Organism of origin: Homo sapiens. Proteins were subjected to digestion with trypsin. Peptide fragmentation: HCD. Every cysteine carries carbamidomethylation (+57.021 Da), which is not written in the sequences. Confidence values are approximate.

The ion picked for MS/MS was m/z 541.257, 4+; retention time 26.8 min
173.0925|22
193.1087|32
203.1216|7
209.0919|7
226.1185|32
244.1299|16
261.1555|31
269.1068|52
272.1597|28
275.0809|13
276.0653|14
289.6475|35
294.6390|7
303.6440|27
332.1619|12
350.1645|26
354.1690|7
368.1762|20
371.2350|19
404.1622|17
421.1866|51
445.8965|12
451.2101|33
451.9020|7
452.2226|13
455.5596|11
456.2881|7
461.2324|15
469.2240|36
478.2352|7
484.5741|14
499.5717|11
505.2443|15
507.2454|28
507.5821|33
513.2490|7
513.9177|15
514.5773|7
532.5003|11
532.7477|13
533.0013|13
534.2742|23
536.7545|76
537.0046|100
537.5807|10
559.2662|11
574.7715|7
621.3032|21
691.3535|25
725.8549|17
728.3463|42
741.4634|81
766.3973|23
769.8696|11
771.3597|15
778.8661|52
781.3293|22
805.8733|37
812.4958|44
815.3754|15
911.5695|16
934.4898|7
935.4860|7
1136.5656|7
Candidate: HMVTHTGVRAYQCSICNK (secure)
Modified residues: only the fixed ones; Formula: C89H144N30O27S3; Monoisotopic mass: 2160.9979 Da; Bond coverage: 10 of 17; Protein's organism: Homo sapiens; Observed mass: 2160.999 Da; Residues whose order the peaks leave open: H1-M2, G7-Q12, N17-K18
Peak labels: 244.1299 is y2-NH3, 261.1555 is y2, 269.1068 is b2, 275.0809 is int. CN, 294.6390 is b5-H2O²⁺, 303.6440 is b5²⁺, 332.1619 is int. MVT, 350.1645 is b3-H2O, 354.1690 is b6²⁺, 368.1762 is b3, 404.1622 is y3-NH3, 421.1866 is y3, 451.2101 is b4-H2O, 461.2324 is b12³⁺, 469.2240 is b4, 514.5773 is b13³⁺, 534.2742 is y4, 536.7545 is p-H2O⁴⁺, 537.0046 is p-NH3⁴⁺, 621.3032 is y5, 728.3463 is y12²⁺, 769.8696 is y13-H2O²⁺, 771.3597 is b13²⁺, 778.8661 is y13²⁺, 781.3293 is y6, 805.8733 is b14-H2O²⁺